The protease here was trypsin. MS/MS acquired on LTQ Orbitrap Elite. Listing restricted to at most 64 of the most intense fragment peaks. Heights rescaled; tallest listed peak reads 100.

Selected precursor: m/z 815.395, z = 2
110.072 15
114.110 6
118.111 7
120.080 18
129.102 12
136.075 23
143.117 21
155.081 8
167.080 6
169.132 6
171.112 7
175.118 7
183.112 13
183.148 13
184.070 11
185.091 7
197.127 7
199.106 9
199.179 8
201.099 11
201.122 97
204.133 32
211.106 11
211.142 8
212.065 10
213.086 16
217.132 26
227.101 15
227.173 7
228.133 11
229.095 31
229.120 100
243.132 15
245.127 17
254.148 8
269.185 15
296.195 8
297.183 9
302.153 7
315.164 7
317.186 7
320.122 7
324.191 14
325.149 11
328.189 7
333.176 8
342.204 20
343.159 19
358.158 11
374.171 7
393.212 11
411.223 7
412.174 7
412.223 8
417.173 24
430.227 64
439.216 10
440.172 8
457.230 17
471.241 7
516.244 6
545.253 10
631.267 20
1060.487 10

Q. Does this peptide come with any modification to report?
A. No, none to report.

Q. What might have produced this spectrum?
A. DLNNLPFGDVDPEGK (confidence 0.99)

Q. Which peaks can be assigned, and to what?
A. 120.080 [imm(F)], 129.102 [y1-H2O], 183.148 [int. LP-CO], 185.091 [int. DP-CO], 199.106 [int. PE-CO], 201.122 [a2], 204.133 [y2], 211.106 [b2-H2O], 211.142 [int. LP], 213.086 [int. DP], 217.132 [int. PF-CO], 227.101 [int. PE], 228.133 [int. LN], 229.120 [b2], 245.127 [int. PF], 315.164 [a3], 320.122 [int. FGD], 325.149 [b3-H2O], 333.176 [y3], 343.159 [b3], 417.173 [int. PFGD], 430.227 [y4], 440.172 [b4-NH3], 516.244 [int. PFGDV], 545.253 [y5], 631.267 [int. PFGDVD], 1060.487 [y10]

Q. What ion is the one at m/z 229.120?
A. The signal at m/z 229.120 corresponds to b2, namely the first 2 residues (DL), charge 1+.